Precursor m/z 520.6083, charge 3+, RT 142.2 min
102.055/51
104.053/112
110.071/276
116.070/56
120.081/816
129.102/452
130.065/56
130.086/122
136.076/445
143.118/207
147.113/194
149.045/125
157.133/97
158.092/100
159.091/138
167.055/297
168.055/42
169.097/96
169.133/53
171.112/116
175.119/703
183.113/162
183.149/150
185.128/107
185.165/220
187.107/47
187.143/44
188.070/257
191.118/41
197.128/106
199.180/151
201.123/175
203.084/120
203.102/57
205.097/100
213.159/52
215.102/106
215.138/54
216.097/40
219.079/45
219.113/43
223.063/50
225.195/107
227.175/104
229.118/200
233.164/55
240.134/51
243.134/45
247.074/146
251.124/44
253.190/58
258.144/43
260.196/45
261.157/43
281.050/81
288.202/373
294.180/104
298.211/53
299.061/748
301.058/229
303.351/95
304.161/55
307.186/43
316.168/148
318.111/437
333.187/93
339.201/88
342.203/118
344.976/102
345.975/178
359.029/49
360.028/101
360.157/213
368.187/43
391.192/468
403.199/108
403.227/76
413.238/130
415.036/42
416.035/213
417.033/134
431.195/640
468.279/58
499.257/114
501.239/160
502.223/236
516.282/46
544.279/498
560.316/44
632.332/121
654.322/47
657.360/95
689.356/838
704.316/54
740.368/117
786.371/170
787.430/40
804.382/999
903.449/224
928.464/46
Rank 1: LDMALLVDGLQSER
P(correct): 0.50
Also possible: IDMALLVDGLQSER (0.50)
I/L variants: identical fragment masses.
Observed mass: 1558.803 Da
Labelled peaks (best match):
y1: 175.119
y2: 304.161
y3: 391.192
y5: 632.332
y6: 689.356
y7: 804.382
y8: 903.449
b2: 229.118
b3: 360.157
b4: 431.195
b5: 544.279
b6: 657.360
y1-NH3: 158.092
y4-H2O: 501.239
y4-NH3: 502.223
y4-H2O^2: 251.124
y7-H2O: 786.371
a2: 201.123
a4: 403.199
a5: 516.282
internal ALL: 298.211
internal MAL: 316.168
internal DMA: 318.111
imm. E: 102.055
imm. M: 104.053

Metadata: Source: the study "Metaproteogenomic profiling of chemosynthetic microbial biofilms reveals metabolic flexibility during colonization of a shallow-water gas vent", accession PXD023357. The protein sample was treated with trypsin for digestion.